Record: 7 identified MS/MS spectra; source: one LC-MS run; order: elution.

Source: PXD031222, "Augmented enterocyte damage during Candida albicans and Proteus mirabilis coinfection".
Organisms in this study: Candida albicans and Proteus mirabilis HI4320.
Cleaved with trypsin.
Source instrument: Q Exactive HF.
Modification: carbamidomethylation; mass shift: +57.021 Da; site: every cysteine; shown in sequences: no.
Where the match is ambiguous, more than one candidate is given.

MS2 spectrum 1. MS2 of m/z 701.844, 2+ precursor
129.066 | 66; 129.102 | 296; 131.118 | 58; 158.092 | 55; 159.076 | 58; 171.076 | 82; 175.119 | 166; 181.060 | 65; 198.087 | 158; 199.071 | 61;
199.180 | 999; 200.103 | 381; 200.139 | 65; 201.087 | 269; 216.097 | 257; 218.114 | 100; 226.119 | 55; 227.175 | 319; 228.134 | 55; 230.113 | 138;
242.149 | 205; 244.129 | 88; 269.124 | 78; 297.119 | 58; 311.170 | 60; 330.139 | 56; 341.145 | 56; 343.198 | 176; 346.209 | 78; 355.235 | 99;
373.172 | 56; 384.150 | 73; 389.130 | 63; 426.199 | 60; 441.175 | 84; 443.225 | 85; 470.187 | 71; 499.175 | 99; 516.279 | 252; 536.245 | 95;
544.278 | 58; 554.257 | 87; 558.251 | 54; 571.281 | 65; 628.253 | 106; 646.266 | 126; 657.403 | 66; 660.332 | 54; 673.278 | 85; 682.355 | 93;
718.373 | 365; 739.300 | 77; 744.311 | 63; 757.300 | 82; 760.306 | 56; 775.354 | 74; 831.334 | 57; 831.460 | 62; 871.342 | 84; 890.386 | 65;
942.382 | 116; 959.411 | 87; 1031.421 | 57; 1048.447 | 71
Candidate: LLQSADDKENAQA (0.99)
Assigned peaks:
129.066 | 66 (unknown); 129.102 | 296 (unknown); 131.118 | 58 (unknown); 158.092 | 55 (unknown); 159.076 | 58 (unknown); 171.076 | 82 (unknown); 175.119 | 166 (unknown); 181.060 | 65 (unknown); 198.087 | 158 (unknown); 199.071 | 61 (unknown);
199.180 | 999 (a(2)); 200.103 | 381 (y(2)-H2O); 200.139 | 65 (unknown); 201.087 | 269 (y(2)-NH3); 216.097 | 257 (unknown); 218.114 | 100 (y(2)); 226.119 | 55 (unknown); 227.175 | 319 (b(2)); 228.134 | 55 (unknown); 230.113 | 138 (unknown);
242.149 | 205 (unknown); 244.129 | 88 (unknown); 269.124 | 78 (unknown); 297.119 | 58 (unknown); 311.170 | 60 (unknown); 330.139 | 56 (unknown); 341.145 | 56 (unknown); 343.198 | 176 (unknown); 346.209 | 78 (unknown); 355.235 | 99 (b(3));
373.172 | 56 (internal DKE); 384.150 | 73 (unknown); 389.130 | 63 (internal SADD); 426.199 | 60 (unknown); 441.175 | 84 (unknown); 443.225 | 85 (internal KENA); 470.187 | 71 (unknown); 499.175 | 99 (unknown); 516.279 | 252 (unknown); 536.245 | 95 (unknown);
544.278 | 58 (unknown); 554.257 | 87 (unknown); 558.251 | 54 (unknown); 571.281 | 65 (unknown); 628.253 | 106 (unknown); 646.266 | 126 (unknown); 657.403 | 66 (unknown); 660.332 | 54 (y(6)); 673.278 | 85 (unknown); 682.355 | 93 (unknown);
718.373 | 365 (unknown); 739.300 | 77 (unknown); 744.311 | 63 (unknown); 757.300 | 82 (unknown); 760.306 | 56 (unknown); 775.354 | 74 (y(7)); 831.334 | 57 (unknown); 831.460 | 62 (unknown); 871.342 | 84 (unknown); 890.386 | 65 (y(8));
942.382 | 116 (unknown); 959.411 | 87 (unknown); 1031.421 | 57 (y(10)-NH3); 1048.447 | 71 (y(10))

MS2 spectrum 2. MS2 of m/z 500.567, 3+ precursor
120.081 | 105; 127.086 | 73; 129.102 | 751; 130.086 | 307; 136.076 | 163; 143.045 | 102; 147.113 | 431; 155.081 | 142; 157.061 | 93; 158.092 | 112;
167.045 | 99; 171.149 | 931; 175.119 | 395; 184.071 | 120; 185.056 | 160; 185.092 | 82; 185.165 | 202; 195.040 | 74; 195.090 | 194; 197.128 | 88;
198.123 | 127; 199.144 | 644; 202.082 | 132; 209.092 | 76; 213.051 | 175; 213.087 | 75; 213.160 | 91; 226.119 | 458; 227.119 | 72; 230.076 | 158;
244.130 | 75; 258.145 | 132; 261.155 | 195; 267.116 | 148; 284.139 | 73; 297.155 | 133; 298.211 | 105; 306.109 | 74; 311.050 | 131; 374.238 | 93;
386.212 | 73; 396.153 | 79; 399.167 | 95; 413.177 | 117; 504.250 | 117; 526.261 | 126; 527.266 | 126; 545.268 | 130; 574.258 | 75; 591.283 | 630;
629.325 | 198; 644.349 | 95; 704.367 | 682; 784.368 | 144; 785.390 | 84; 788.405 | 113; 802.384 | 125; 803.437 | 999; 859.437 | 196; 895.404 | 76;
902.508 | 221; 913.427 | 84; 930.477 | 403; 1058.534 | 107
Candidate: NDDPQAASRPWDK (0.99)
Assigned peaks:
120.081 | 105 (unknown); 127.086 | 73 (unknown); 129.102 | 751 (y(1)-H2O); 130.086 | 307 (y(1)-NH3); 136.076 | 163 (unknown); 143.045 | 102 (unknown); 147.113 | 431 (y(1)); 155.081 | 142 (unknown); 157.061 | 93 (unknown); 158.092 | 112 (unknown);
167.045 | 99 (unknown); 171.149 | 931 (unknown); 175.119 | 395 (unknown); 184.071 | 120 (unknown); 185.056 | 160 (unknown); 185.092 | 82 (unknown); 185.165 | 202 (unknown); 195.040 | 74 (unknown); 195.090 | 194 (unknown); 197.128 | 88 (unknown);
198.123 | 127 (unknown); 199.144 | 644 (unknown); 202.082 | 132 (a(2)); 209.092 | 76 (unknown); 213.051 | 175 (b(2)-NH3); 213.087 | 75 (unknown); 213.160 | 91 (unknown); 226.119 | 458 (unknown); 227.119 | 72 (unknown); 230.076 | 158 (b(2));
244.130 | 75 (y(2)-H2O); 258.145 | 132 (unknown); 261.155 | 195 (unknown); 267.116 | 148 (unknown); 284.139 | 73 (unknown); 297.155 | 133 (unknown); 298.211 | 105 (unknown); 306.109 | 74 (unknown); 311.050 | 131 (unknown); 374.238 | 93 (unknown);
386.212 | 73 (unknown); 396.153 | 79 (unknown); 399.167 | 95 (unknown); 413.177 | 117 (unknown); 504.250 | 117 (unknown); 526.261 | 126 (unknown); 527.266 | 126 (unknown); 545.268 | 130 (y(4)); 574.258 | 75 (unknown); 591.283 | 630 (unknown);
629.325 | 198 (unknown); 644.349 | 95 (unknown); 704.367 | 682 (unknown); 784.368 | 144 (unknown); 785.390 | 84 (unknown); 788.405 | 113 (y(6)); 802.384 | 125 (unknown); 803.437 | 999 (unknown); 859.437 | 196 (y(7)); 895.404 | 76 (unknown);
902.508 | 221 (unknown); 913.427 | 84 (unknown); 930.477 | 403 (y(8)); 1058.534 | 107 (y(9))
Apparently also in the isolation window: VVVLSNTNR/2 at m/z 501.29, with 175.119 [y(1)], 199.144 [b(2)], 298.211 [b(3)], 504.250 [y(4)], 591.283 [y(5)], 704.367 [y(6)], 803.437 [y(7)], 902.508 [y(8)]

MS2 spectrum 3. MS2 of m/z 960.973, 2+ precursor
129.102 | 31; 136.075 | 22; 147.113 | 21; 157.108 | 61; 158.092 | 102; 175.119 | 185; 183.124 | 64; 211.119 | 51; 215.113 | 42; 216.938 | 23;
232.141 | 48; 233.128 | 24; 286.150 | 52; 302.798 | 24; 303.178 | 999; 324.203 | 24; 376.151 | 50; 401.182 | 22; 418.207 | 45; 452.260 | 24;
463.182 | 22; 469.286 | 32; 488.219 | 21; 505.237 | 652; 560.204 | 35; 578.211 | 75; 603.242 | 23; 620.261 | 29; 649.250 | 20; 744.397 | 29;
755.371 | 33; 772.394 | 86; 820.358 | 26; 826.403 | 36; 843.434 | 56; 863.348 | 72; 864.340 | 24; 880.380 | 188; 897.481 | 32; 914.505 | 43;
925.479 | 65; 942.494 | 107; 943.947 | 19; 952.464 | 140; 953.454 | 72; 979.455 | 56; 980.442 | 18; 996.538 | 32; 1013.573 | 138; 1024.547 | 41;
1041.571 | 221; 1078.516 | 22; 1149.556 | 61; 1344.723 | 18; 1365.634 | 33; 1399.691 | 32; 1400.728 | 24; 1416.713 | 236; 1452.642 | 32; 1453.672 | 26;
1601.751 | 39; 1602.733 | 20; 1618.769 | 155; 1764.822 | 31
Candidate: RAIQSSEAVVPYDSDAGR (0.99)
Assigned peaks:
129.102 | 31 (unknown); 136.075 | 22 (Y immonium); 147.113 | 21 (unknown); 157.108 | 61 (y(1)-H2O); 158.092 | 102 (y(1)-NH3); 175.119 | 185 (y(1)); 183.124 | 64 (unknown); 211.119 | 51 (b(2)-NH3); 215.113 | 42 (y(2)-NH3); 216.938 | 23 (unknown);
232.141 | 48 (y(2)); 233.128 | 24 (unknown); 286.150 | 52 (y(3)-NH3); 302.798 | 24 (unknown); 303.178 | 999 (y(3)); 324.203 | 24 (b(3)-NH3); 376.151 | 50 (internal PYD); 401.182 | 22 (y(4)-NH3); 418.207 | 45 (y(4)); 452.260 | 24 (b(4)-NH3);
463.182 | 22 (internal PYDS); 469.286 | 32 (b(4)); 488.219 | 21 (unknown); 505.237 | 652 (y(5)); 560.204 | 35 (unknown); 578.211 | 75 (internal PYDSD); 603.242 | 23 (y(6)-NH3); 620.261 | 29 (y(6)); 649.250 | 20 (internal PYDSDA); 744.397 | 29 (a(7));
755.371 | 33 (b(7)-NH3); 772.394 | 86 (b(7)); 820.358 | 26 (unknown); 826.403 | 36 (b(8)-NH3); 843.434 | 56 (b(8)); 863.348 | 72 (y(8)-NH3); 864.340 | 24 (unknown); 880.380 | 188 (y(8)); 897.481 | 32 (unknown); 914.505 | 43 (a(9));
925.479 | 65 (b(9)-NH3); 942.494 | 107 (b(9)); 943.947 | 19 (unknown); 952.464 | 140 (precursor-NH3++); 953.454 | 72 (unknown); 979.455 | 56 (y(9)); 980.442 | 18 (unknown); 996.538 | 32 (unknown); 1013.573 | 138 (a(10)); 1024.547 | 41 (b(10)-NH3);
1041.571 | 221 (b(10)); 1078.516 | 22 (y(10)); 1149.556 | 61 (y(11)); 1344.723 | 18 (unknown); 1365.634 | 33 (y(13)); 1399.691 | 32 (b(13)-NH3); 1400.728 | 24 (unknown); 1416.713 | 236 (b(13)); 1452.642 | 32 (unknown); 1453.672 | 26 (unknown);
1601.751 | 39 (b(15)-NH3); 1602.733 | 20 (unknown); 1618.769 | 155 (b(15)); 1764.822 | 31 (unknown)

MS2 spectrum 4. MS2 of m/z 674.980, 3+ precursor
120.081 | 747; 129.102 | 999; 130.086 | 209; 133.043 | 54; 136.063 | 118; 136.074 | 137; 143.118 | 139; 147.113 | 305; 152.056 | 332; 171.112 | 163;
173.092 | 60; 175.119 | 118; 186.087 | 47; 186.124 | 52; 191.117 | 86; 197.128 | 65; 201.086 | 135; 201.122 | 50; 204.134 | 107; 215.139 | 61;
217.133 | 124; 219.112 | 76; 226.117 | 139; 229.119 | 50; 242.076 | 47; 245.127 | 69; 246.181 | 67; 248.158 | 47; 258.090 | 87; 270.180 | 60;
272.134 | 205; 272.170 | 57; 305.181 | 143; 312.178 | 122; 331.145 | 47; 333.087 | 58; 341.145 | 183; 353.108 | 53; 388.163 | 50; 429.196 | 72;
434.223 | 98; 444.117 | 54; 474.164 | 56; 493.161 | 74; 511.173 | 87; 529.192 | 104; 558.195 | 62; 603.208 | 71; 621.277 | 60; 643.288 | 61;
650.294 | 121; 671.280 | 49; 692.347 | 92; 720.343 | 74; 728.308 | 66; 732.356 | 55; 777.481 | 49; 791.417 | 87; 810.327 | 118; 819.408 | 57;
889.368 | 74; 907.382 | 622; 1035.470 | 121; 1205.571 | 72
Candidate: FPQDCGIGIKPCSEEGTK (0.99)
Assigned peaks:
120.081 | 747 (F immonium); 129.102 | 999 (y(1)-H2O); 130.086 | 209 (y(1)-NH3); 133.043 | 54 (C(cam) immonium); 136.063 | 118 (unknown); 136.074 | 137 (unknown); 143.118 | 139 (unknown); 147.113 | 305 (y(1)); 152.056 | 332 (unknown); 171.112 | 163 (unknown);
173.092 | 60 (unknown); 175.119 | 118 (unknown); 186.087 | 47 (unknown); 186.124 | 52 (unknown); 191.117 | 86 (unknown); 197.128 | 65 (unknown); 201.086 | 135 (unknown); 201.122 | 50 (unknown); 204.134 | 107 (unknown); 215.139 | 61 (unknown);
217.133 | 124 (a(2)); 219.112 | 76 (unknown); 226.117 | 139 (unknown); 229.119 | 50 (unknown); 242.076 | 47 (unknown); 245.127 | 69 (b(2)); 246.181 | 67 (unknown); 248.158 | 47 (y(2)); 258.090 | 87 (unknown); 270.180 | 60 (unknown);
272.134 | 205 (unknown); 272.170 | 57 (unknown); 305.181 | 143 (y(3)); 312.178 | 122 (unknown); 331.145 | 47 (internal CGI); 333.087 | 58 (internal DCG); 341.145 | 183 (internal PQD); 353.108 | 53 (unknown); 388.163 | 50 (internal CGIG); 429.196 | 72 (unknown);
434.223 | 98 (y(4)); 444.117 | 54 (unknown); 474.164 | 56 (internal PCSE); 493.161 | 74 (unknown); 511.173 | 87 (unknown); 529.192 | 104 (unknown); 558.195 | 62 (internal PQDCG); 603.208 | 71 (internal PCSEE); 621.277 | 60 (unknown); 643.288 | 61 (unknown);
650.294 | 121 (y(6)); 671.280 | 49 (internal PQDCGI); 692.347 | 92 (unknown); 720.343 | 74 (unknown); 728.308 | 66 (unknown); 732.356 | 55 (unknown); 777.481 | 49 (unknown); 791.417 | 87 (unknown); 810.327 | 118 (y(7)); 819.408 | 57 (unknown);
889.368 | 74 (y(8)-H2O); 907.382 | 622 (y(8)); 1035.470 | 121 (y(9)); 1205.571 | 72 (y(11))

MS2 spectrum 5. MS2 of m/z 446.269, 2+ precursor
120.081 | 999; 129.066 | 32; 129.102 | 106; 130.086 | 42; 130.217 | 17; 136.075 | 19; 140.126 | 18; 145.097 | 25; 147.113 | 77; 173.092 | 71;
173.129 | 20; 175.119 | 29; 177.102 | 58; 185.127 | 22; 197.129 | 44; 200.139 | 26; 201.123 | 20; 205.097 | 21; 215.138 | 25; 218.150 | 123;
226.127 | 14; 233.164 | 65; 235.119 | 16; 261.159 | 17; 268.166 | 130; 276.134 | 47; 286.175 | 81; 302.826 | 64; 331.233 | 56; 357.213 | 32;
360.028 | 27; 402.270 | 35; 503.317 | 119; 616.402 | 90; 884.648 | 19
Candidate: AGFLTALAK (0.99)
Assigned peaks:
120.081 | 999 (F immonium); 129.066 | 32 (b(2)); 129.102 | 106 (y(1)-H2O); 130.086 | 42 (y(1)-NH3); 130.217 | 17 (unknown); 136.075 | 19 (unknown); 140.126 | 18 (unknown); 145.097 | 25 (internal TA-CO); 147.113 | 77 (y(1)); 173.092 | 71 (internal TA);
173.129 | 20 (unknown); 175.119 | 29 (unknown); 177.102 | 58 (internal GF-CO); 185.127 | 22 (internal AL); 197.129 | 44 (internal LT-H2O); 200.139 | 26 (y(2)-H2O); 201.123 | 20 (y(2)-NH3); 205.097 | 21 (internal GF); 215.138 | 25 (internal LT); 218.150 | 123 (y(2));
226.127 | 14 (unknown); 233.164 | 65 (internal FL-CO); 235.119 | 16 (unknown); 261.159 | 17 (internal FL); 268.166 | 130 (internal LTA-H2O); 276.134 | 47 (b(3)); 286.175 | 81 (internal LTA); 302.826 | 64 (unknown); 331.233 | 56 (y(3)); 357.213 | 32 (internal TALA);
360.028 | 27 (unknown); 402.270 | 35 (y(4)); 503.317 | 119 (y(5)); 616.402 | 90 (y(6)); 884.648 | 19 (unknown)

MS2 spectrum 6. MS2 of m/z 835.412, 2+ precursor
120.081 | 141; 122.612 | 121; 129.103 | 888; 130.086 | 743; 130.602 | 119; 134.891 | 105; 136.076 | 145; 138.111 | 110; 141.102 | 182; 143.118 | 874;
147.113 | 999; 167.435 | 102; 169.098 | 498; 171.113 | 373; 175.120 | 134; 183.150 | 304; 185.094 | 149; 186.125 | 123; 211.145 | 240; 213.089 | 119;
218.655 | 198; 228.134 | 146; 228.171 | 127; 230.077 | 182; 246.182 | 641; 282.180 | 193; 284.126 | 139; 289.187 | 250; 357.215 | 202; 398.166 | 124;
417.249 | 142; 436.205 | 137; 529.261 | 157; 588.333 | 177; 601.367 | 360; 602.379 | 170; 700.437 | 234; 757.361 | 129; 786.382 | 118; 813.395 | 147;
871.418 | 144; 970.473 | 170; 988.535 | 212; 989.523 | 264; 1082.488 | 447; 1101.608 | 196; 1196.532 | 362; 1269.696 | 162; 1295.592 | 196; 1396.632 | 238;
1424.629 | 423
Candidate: (pyro)-QDVPSFRPGDNVEVK (0.90)
Assigned peaks:
120.081 | 141 (F immonium); 122.612 | 121 (unknown); 129.103 | 888 (y(1)-H2O); 130.086 | 743 (y(1)-NH3); 130.602 | 119 (unknown); 134.891 | 105 (unknown); 136.076 | 145 (unknown); 138.111 | 110 (unknown); 141.102 | 182 (unknown); 143.118 | 874 (unknown);
147.113 | 999 (y(1)); 167.435 | 102 (unknown); 169.098 | 498 (unknown); 171.113 | 373 (unknown); 175.120 | 134 (unknown); 183.150 | 304 (unknown); 185.094 | 149 (unknown); 186.125 | 123 (unknown); 211.145 | 240 (unknown); 213.089 | 119 (unknown);
218.655 | 198 (unknown); 228.134 | 146 (unknown); 228.171 | 127 (y(2)-H2O); 230.077 | 182 (unknown); 246.182 | 641 (y(2)); 282.180 | 193 (unknown); 284.126 | 139 (unknown); 289.187 | 250 (unknown); 357.215 | 202 (y(3)-H2O); 398.166 | 124 (unknown);
417.249 | 142 (unknown); 436.205 | 137 (unknown); 529.261 | 157 (unknown); 588.333 | 177 (y(5)); 601.367 | 360 (unknown); 602.379 | 170 (unknown); 700.437 | 234 (unknown); 757.361 | 129 (unknown); 786.382 | 118 (unknown); 813.395 | 147 (b(7));
871.418 | 144 (unknown); 970.473 | 170 (unknown); 988.535 | 212 (unknown); 989.523 | 264 (unknown); 1082.488 | 447 (b(10)); 1101.608 | 196 (unknown); 1196.532 | 362 (b(11)); 1269.696 | 162 (unknown); 1295.592 | 196 (b(12)); 1396.632 | 238 (unknown);
1424.629 | 423 (b(13))
Apparently also in the isolation window: AVGGDPALCQVALQAAK/2 at m/z 834.94, with 171.113 [b(2)], 228.134 [b(3)], 289.187 [y(3)], 601.367 [y(6)], 700.437 [y(7)], 1101.608 [y(10)], 1269.696 [y(12)]

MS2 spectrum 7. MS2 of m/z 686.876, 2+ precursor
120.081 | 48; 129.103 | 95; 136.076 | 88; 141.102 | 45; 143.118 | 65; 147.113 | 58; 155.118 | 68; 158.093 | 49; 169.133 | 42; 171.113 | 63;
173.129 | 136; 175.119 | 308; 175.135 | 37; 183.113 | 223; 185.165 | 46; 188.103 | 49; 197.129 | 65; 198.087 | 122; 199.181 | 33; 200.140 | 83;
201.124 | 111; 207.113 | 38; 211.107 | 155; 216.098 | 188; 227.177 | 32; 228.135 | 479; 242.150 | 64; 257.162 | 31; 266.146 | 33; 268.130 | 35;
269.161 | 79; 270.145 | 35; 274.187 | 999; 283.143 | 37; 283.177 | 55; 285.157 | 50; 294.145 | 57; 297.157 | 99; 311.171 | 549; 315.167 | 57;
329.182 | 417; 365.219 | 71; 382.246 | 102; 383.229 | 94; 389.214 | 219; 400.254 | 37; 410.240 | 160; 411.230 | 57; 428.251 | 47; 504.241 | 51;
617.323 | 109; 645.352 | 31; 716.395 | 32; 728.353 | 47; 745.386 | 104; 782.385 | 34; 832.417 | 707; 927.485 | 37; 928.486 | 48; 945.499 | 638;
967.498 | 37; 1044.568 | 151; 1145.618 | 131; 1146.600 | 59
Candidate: LNTVISQLDDVR (0.99)
Assigned peaks:
120.081 | 48 (unknown); 129.103 | 95 (unknown); 136.076 | 88 (unknown); 141.102 | 45 (unknown); 143.118 | 65 (unknown); 147.113 | 58 (unknown); 155.118 | 68 (unknown); 158.093 | 49 (y(1)-NH3); 169.133 | 42 (unknown); 171.113 | 63 (unknown);
173.129 | 136 (internal TV-CO); 175.119 | 308 (y(1)); 175.135 | 37 (unknown); 183.113 | 223 (internal TV-H2O); 185.165 | 46 (unknown); 188.103 | 49 (internal NT-CO); 197.129 | 65 (unknown); 198.087 | 122 (internal NT-H2O); 199.181 | 33 (unknown); 200.140 | 83 (a(2));
201.124 | 111 (internal TV); 207.113 | 38 (unknown); 211.107 | 155 (b(2)-NH3); 216.098 | 188 (internal NT); 227.177 | 32 (unknown); 228.135 | 479 (b(2)); 242.150 | 64 (internal QL); 257.162 | 31 (y(2)-NH3); 266.146 | 33 (unknown); 268.130 | 35 (unknown);
269.161 | 79 (unknown); 270.145 | 35 (unknown); 274.187 | 999 (y(2)); 283.143 | 37 (unknown); 283.177 | 55 (unknown); 285.157 | 50 (unknown); 294.145 | 57 (unknown); 297.157 | 99 (internal NTV-H2O); 311.171 | 549 (b(3)-H2O); 315.167 | 57 (internal NTV);
329.182 | 417 (b(3)); 365.219 | 71 (unknown); 382.246 | 102 (unknown); 383.229 | 94 (unknown); 389.214 | 219 (y(3)); 400.254 | 37 (a(4)); 410.240 | 160 (b(4)-H2O); 411.230 | 57 (unknown); 428.251 | 47 (b(4)); 504.241 | 51 (y(4));
617.323 | 109 (y(5)); 645.352 | 31 (unknown); 716.395 | 32 (unknown); 728.353 | 47 (y(6)-NH3); 745.386 | 104 (y(6)); 782.385 | 34 (unknown); 832.417 | 707 (y(7)); 927.485 | 37 (y(8)-H2O); 928.486 | 48 (unknown); 945.499 | 638 (y(8));
967.498 | 37 (unknown); 1044.568 | 151 (y(9)); 1145.618 | 131 (y(10)); 1146.600 | 59 (unknown)